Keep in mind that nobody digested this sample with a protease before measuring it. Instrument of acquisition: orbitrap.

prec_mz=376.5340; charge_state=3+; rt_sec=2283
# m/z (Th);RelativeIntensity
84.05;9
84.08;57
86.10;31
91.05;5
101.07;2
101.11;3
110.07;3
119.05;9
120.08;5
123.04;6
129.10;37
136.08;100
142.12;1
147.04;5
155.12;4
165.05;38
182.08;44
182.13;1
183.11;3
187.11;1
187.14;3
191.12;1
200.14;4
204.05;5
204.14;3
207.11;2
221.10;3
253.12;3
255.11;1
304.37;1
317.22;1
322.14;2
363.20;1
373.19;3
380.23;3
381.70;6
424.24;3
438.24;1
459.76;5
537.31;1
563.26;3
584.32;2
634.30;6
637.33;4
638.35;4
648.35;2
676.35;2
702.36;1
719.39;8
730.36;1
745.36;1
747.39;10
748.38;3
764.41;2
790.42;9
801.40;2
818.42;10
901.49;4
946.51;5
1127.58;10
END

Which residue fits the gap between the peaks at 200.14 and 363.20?
With a residue mass of 163.06, tyrosine (Y) matches the gap of 163.06.

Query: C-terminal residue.
Tyrosine [Y].

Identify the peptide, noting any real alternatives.
KAYQDRLAY 99%

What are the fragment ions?
immonium Q-NH3 84.05
immonium K-NH3 84.08
immonium L/I 86.10
immonium Q 101.07
a1 101.11
immonium Y 136.08
y1 182.08
b2-H2O 182.13
b2-NH3 183.11
b2 200.14
y2 253.12
b3 363.20
b6-NH3^2 373.19
b6^2 381.70
b7^2 438.24
internal YQDR 563.26
y5 637.33
b6-NH3 745.36
y6-H2O 747.39
b8 946.51
parent 1127.58

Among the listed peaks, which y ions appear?
y1, y2 and y5.

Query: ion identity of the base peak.
m/z 136.08 is assigned as immonium Y, that is, the immonium ion of tyrosine.

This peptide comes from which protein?
Ras GTPase-activating-like protein IQGAP1 (IQGAP1, P46940), residues 793 to 801.

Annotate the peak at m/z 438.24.
The ion b7^2 gives the peak at m/z 438.24; it corresponds to the first 7 residues (KAYQDRL), charge 2+.